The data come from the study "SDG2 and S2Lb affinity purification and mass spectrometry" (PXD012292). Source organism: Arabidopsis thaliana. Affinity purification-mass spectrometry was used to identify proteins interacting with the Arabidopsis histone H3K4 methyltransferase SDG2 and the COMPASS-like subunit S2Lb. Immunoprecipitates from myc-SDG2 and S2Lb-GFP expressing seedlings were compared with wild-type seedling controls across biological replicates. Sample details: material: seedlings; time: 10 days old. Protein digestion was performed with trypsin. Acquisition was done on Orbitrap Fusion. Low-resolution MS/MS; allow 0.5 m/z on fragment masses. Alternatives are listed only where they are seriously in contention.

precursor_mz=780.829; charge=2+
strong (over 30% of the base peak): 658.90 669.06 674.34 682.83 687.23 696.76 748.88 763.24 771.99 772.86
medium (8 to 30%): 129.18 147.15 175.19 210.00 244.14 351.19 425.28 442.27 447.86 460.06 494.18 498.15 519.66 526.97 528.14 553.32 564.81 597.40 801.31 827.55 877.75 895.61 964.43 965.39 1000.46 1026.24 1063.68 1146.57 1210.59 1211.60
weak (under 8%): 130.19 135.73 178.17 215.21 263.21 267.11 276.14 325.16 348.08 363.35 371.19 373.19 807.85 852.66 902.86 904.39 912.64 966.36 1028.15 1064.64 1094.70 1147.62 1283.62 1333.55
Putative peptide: VNHM[+15.9949]VYDYC[+57.0215]TDK, 0.99
Formula: C66H97N17O23S2 | Theoretical neutral mass: 1559.6385 Da | Backbone bonds with an ion: 7 of 11 | Observed mass: 1559.643 Da | Residues the ladder does not order: V1-N2, D7-C9, T10-D11
Peaks accounted for:
129.18 y1-H2O
147.15 y1
244.14 y2-H2O
351.19 b3
363.35 y3
498.15 b4
597.40 b5
674.34 y10++
771.99 p-H2O++
801.31 y6
964.43 y7
965.39 y7 13C
1063.68 y8
1064.64 y8 13C
1210.59 y9
1211.60 y9 13C